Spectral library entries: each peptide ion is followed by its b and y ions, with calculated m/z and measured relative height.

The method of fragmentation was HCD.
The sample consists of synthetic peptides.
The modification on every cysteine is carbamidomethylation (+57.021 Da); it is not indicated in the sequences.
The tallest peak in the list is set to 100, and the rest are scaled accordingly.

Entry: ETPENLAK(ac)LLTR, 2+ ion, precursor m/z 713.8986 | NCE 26
175.119 <2> y1
231.098 <3> b2
276.167 <6> y2
389.251 <5> y3
502.335 <6> y4
598.854 <100> y10(2+)
649.377 <3> y11(2+)
672.440 <8> y5
684.320 <1> b6
743.477 <19> y6
856.561 <6> y7
970.604 <10> y8
1099.647 <3> y9
1196.700 <10> y10

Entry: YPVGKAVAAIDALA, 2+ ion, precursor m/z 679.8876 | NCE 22
203.139 <13> y2
261.123 <2> b2
274.176 <2> y3
360.192 <3> b3
389.203 <5> y4
471.785 <1> y10(2+)
485.790 <4> b10(2+)
543.303 <21> b11(2+)
545.308 <2> b5
578.822 <100> b12(2+)
598.356 <4> y13(2+)
616.345 <1> b6
635.364 <50> b13(2+)
644.361 <3> y7
715.414 <4> b7
786.451 <4> b8
857.488 <4> b9
970.572 <11> b10
999.583 <2> y11
1085.599 <5> b11
1098.652 <1> y12
1156.636 <24> b12

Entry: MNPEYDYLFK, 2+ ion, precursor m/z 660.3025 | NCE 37
147.113 <47> y1
246.091 <51> b2
294.181 <100> y2
407.265 <35> y3
537.761 <17> y8(2+)
570.329 <47> y4
685.356 <21> y5
848.419 <43> y6
977.461 <31> y7
1074.514 <26> y8

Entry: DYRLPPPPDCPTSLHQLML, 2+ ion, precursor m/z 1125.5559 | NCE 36
263.142 <8> y2
279.098 <7> b2
435.199 <100> b3
520.284 <35> y9(2+)
548.283 <80> b4
606.279 <15> b10(2+)
641.344 <29> y5
645.336 <35> b5
705.330 <6> b12(2+)
742.388 <31> b6
748.846 <12> b13(2+)
805.388 <6> b14(2+)
839.441 <22> b7
851.918 <4> y15(2+)
873.917 <64> b15(2+)
936.494 <16> b8
937.946 <91> b16(2+)
994.488 <36> b17(2+)
1039.560 <5> y9
1051.521 <94> b9
1060.009 <9> b18(2+)
1068.042 <7> y18(2+)
1199.591 <12> y10
1211.551 <33> b10
1609.768 <6> b14

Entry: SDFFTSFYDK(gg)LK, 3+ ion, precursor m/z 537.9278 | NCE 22
147.113 <6> y1
203.066 <44> b2
260.197 <7> y2
309.184 <3> y4(2+)
350.135 <16> b3
390.716 <20> y5(2+)
464.250 <14> y6(2+)
497.203 <5> b4
502.335 <10> y3
507.766 <10> y7(2+)
558.290 <29> y8(2+)
598.251 <4> b5
617.362 <40> y4
631.824 <43> y9(2+)
685.283 <8> b6
705.359 <100> y10(2+)
762.872 <14> y11(2+)
780.425 <45> y5
832.351 <6> b7
927.493 <14> y6
1014.525 <12> y7
1115.573 <11> y8

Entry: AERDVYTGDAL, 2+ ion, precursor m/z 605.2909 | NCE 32
132.102 <26> y1
201.087 <2> b2
203.139 <25> y2
418.201 <8> b7(2+)
446.712 <2> b8(2+)
472.215 <9> b4
476.235 <3> y5
504.225 <10> b9(2+)
539.744 <2> b10(2+)
571.283 <19> b5
734.347 <46> b6
835.394 <15> b7
892.416 <10> b8
1007.443 <100> b9
1078.480 <29> b10

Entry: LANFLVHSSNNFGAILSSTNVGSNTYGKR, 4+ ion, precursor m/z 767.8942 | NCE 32
175.119 <19> y1
185.128 <21> b2
299.171 <12> b3
360.235 <9> y3
446.240 <9> b4
491.259 <7> y9(2+)
523.299 <4> y4
598.805 <9> y11(2+)
599.304 <11> b11(2+)
624.346 <6> y5
642.321 <15> y12(2+)
672.838 <5> b12(2+)
685.837 <28> y13(2+)
701.349 <6> b13(2+)
736.868 <4> b14(2+)
738.389 <8> y6
742.379 <36> y14(2+)
795.451 <5> b7
798.921 <13> y15(2+)
804.395 <4> y23(3+)
825.421 <18> y7
834.439 <10> y16(2+)
862.950 <23> y17(2+)
882.443 <100> y8
981.511 <20> y9
1083.558 <8> b10
1095.554 <22> y10
1137.559 <7> y22(2+)
1196.602 <16> y11
1197.601 <26> b11
1283.634 <16> y12
1370.666 <34> y13
1401.691 <5> b13
1472.728 <8> b14
1483.750 <8> y14